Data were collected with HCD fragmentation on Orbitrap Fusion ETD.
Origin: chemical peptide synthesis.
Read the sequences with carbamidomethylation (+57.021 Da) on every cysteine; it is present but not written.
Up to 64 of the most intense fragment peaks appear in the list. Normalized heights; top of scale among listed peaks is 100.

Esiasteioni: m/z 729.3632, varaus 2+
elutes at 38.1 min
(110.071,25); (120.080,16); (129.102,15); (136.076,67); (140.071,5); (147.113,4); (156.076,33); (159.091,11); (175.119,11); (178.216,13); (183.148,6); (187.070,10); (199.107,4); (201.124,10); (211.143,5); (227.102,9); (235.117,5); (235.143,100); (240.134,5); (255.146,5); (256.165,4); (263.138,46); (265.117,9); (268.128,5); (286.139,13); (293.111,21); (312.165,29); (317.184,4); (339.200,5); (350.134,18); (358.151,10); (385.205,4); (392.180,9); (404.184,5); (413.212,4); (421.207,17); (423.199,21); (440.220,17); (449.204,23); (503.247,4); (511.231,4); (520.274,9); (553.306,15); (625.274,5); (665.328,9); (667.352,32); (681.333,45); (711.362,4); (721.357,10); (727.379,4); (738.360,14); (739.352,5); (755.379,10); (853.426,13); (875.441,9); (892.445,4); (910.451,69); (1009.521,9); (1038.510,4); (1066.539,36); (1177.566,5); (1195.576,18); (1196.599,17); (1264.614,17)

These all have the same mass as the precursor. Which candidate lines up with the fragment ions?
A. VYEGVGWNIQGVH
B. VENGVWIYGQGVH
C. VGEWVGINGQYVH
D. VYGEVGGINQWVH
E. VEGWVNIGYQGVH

Candidate A, VYEGVGWNIQGVH.

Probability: 99%
Fragment ions: {"110.071": "imm H", "136.076": "imm Y", "156.076": "y1", "159.091": "imm W", "187.070": "internal-EG", "235.143": "a2", "255.146": "y2", "263.138": "b2", "265.117": "internal-YE-CO", "268.128": "internal-EGV-H2O", "286.139": "internal-EGV", "293.111": "internal-YE", "312.165": "y3", "350.134": "internal-YEG", "358.151": "internal-GWN", "392.180": "b3", "413.212": "internal-NIQG", "421.207": "a4", "423.199": "y4-NH3", "440.220": "y4", "449.204": "b4", "553.306": "y5", "667.352": "y6", "853.426": "y7", "910.451": "y8", "1009.521": "y9", "1066.539": "y10", "1177.566": "y11-H2O", "1195.576": "y11", "1196.599": "y11 isotope"}